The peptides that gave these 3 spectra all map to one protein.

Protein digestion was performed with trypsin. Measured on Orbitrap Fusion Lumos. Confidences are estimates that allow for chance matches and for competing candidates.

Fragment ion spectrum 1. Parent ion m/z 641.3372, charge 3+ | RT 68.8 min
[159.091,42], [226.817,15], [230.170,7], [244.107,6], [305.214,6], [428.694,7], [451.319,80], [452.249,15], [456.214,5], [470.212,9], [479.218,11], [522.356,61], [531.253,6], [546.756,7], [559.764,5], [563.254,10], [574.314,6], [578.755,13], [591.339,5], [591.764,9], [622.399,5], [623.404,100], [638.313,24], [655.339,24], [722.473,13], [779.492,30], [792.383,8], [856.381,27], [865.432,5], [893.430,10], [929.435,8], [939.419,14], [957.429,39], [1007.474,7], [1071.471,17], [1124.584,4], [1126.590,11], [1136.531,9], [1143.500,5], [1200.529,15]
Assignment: (+304.21)-M(+15.99)GEW(+31.99)TWGVTAK(+304.21) (highly likely)
Peak identities: 159.091 = Imm-W | 244.107 = internal-WG | 305.214 = whole tag | 451.319 = y1 | 452.249 = b1 | 522.356 = y2 | 574.314 = b3-CH4SO | 623.404 = y3 | 638.313 = b3 | 722.473 = y4 | 779.492 = y5 | 792.383 = b4-CH4SO | 856.381 = b4 | 893.430 = b5-CH4SO | 929.435 = a5 | 939.419 = b5-H2O | 957.429 = b5 | 1136.531 = b7-CH4SO | 1143.500 = b6 | 1200.529 = b7

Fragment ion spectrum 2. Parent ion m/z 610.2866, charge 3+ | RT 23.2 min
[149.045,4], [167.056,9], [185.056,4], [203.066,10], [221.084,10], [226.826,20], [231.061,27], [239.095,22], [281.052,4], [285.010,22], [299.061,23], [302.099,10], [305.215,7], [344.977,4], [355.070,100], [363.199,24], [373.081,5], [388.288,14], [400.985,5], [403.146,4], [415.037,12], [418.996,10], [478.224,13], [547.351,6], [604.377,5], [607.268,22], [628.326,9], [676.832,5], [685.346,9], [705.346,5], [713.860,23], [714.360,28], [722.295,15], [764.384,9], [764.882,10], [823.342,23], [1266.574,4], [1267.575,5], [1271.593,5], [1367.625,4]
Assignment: DDATGNK(+304.21)TDEDSTR (almost certain)
Peak identities: 203.066 = a2 | 231.061 = b2 | 302.099 = b3 | 305.215 = whole tag | 363.199 = y3 | 403.146 = b4 | 478.224 = y4 | 604.377 = internal-GNK(+304.21) | 607.268 = y5 | 628.326 = y8^2+ | 676.832 = y9-NH3^2+ | 685.346 = y9^2+ | 705.346 = y10-NH3^2+ | 713.860 = y10^2+ | 714.360 = y10^2+ iso1 | 722.295 = y6 | 764.384 = y11^2+ | 764.882 = y11^2+ iso1 | 823.342 = y7

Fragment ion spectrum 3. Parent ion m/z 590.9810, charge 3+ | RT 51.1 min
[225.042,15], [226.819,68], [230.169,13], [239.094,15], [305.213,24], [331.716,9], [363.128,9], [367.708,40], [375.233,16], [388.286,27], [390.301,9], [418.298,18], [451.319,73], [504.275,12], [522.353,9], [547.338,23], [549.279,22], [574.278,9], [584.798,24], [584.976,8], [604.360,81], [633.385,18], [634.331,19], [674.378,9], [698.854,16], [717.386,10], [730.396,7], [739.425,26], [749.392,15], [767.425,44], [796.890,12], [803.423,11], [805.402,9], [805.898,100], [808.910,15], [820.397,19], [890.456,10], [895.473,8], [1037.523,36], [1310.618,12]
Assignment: (+304.21)-RSADFSEAVQ(+0.98)TVR (almost certain)
Peak identities: 305.213 = whole tag | 367.708 = b4^2+ | 375.233 = y3 | 504.275 = y4 | 549.279 = b7^2+ | 584.798 = b8^2+ | 584.976 = precursor-H2O^3+ | 634.331 = b9^2+ | 674.378 = y6 | 698.854 = b10^2+ | 717.386 = b4-NH3 | 803.423 = y7 | 890.456 = y8 | 1037.523 = y9 | 1310.618 = y12

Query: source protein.
Major outer membrane protein (Bd0427, Q6MQN4).

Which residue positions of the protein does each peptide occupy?
RSADFSEAVQTVR (89-101), MGEWTWGVTAK (125-135), DDATGNKTDEDSTR (299-312).

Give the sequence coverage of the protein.
A total of 38 of 353 residues (11%).